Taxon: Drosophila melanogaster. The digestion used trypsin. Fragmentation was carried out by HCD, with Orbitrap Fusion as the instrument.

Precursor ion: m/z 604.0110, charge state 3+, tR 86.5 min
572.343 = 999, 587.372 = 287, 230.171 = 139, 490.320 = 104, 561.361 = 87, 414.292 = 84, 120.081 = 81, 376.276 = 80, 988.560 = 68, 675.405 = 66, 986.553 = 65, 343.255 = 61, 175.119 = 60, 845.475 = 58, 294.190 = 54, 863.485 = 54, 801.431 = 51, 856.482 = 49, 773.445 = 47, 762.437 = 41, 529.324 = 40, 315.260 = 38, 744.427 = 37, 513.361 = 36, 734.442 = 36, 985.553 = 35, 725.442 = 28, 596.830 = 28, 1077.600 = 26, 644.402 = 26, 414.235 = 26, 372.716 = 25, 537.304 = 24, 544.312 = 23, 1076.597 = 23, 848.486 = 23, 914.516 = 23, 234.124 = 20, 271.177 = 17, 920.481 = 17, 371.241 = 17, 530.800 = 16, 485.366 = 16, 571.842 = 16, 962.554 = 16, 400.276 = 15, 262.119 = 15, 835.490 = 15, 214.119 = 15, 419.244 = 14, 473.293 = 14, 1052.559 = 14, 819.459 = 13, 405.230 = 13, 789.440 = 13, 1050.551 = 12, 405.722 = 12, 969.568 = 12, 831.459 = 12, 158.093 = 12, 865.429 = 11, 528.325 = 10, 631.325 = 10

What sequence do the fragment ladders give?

For the precursor at m/z 604.0110 in charge state 3+, the neutral mass is 1809.011 Da.

From the C-terminus, the y series, with water plus one proton (19.018) as its origin:
y1 376.276: +357.258 = K(+229.16)
y2 490.320: +114.044 = N
y3 587.372: +97.052 = P
y4 734.442: +147.070 = F
y5 848.486: +114.044 = N
Last y -> MH+ (whole peptide): 961.53 = a stretch of undetermined residues

b fragments, read from the N-terminus, starting with one proton (1.007):
b1 343.255: +342.248 = L/I with the terminal +229.16
b2 414.292: +71.037 = A
b3 561.361: +147.069 = F
b4 675.405: +114.044 = N
b5 762.437: +87.032 = S
b6 863.485: +101.048 = T
b7 962.554: +99.069 = V
b8 1076.597: +114.043 = N

The peptide [TMT6plex]-LAFNSTVNFPNK[TMT6plex] is the match, with a theoretical mass of 1809.019 Da. Caveat: nothing in these steps tells L from I.

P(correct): 99%
Peak identities:
| m/z | ion |
|---|---|
| 120.081 | imm. F |
| 230.171 | cleaved tag |
| 294.190 | y_3++ |
| 315.260 | a_1 |
| 343.255 | b_1 |
| 376.276 | y_1 |
| 414.292 | b_2 |
| 473.293 | y_2-NH3 |
| 490.320 | y_2 |
| 561.361 | b_3 |
| 587.372 | y_3 |
| 675.405 | b_4 |
| 734.442 | y_4 |
| 744.427 | b_5-H2O |
| 762.437 | b_5 |
| 831.459 | y_5-NH3 |
| 835.490 | a_6 |
| 845.475 | b_6-H2O |
| 848.486 | y_5 |
| 863.485 | b_6 |
| 962.554 | b_7 |
| 1076.597 | b_8 |
| 1077.600 | b_8 iso1 |
Looks chimeric with: [TMT6plex]-LGLM[Oxidation]EMIR/2 at m/z 604.34, with y_1 175.119, b_2 400.276, y_3 419.244, b_3 513.361, b_5 789.440, y_7 865.429, b_6 920.481